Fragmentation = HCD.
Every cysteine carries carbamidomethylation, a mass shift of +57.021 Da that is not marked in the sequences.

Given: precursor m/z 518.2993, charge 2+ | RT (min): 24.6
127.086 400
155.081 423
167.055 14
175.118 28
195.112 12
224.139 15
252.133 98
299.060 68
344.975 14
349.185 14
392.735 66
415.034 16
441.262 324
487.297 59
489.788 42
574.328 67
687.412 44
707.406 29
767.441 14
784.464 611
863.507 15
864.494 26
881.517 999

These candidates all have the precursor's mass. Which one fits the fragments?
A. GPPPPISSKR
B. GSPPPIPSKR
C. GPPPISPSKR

Answer: C (GPPPISPSKR).

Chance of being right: 99%
Identified fragments: a2 = 127.086, b2 = 155.081, y1 = 175.118, internal-PP = 195.112, a3 = 224.139, b3 = 252.133, b4 = 349.185, y7²⁺ = 392.735, y8²⁺ = 441.262, y4 = 487.297, y9²⁺ = 489.788, y5 = 574.328, y6 = 687.412, y7-NH3 = 767.441, y7 = 784.464, y8-H2O = 863.507, y8-NH3 = 864.494, y8 = 881.517